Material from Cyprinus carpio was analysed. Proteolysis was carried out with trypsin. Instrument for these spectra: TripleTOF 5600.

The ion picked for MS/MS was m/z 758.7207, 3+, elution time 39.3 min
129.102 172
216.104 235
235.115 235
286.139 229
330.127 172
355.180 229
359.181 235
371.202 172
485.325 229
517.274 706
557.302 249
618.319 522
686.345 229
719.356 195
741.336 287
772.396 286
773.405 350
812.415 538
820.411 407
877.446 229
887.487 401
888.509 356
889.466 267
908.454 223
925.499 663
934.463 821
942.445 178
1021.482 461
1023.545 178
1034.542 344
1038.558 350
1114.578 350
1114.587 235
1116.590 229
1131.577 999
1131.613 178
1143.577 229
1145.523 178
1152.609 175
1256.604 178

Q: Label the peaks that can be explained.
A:
517.274  y5
618.319  y6
719.356  y7
812.415  b8
820.411  y8
877.446  y9
908.454  b9-NH3
925.499  b9
934.463  y10
1021.482  y11
1038.558  b10
1152.609  b11

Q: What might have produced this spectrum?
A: VAAHTANFLLNTSGGTTTPASSR (prob. 99%)

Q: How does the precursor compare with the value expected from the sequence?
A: The m/z calculates to 758.7206, so the error is +0.1 ppm.

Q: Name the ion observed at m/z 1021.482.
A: Ion y11 is the peak at m/z 1021.482: the last 11 residues (SGGTTTPASSR), charge 1+.

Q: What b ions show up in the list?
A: b8, b9, b10 and b11.

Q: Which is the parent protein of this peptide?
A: ATP-citrate synthase (A0A8C1RP82), residues 430 to 452; it is shared, with other genes numbering 15.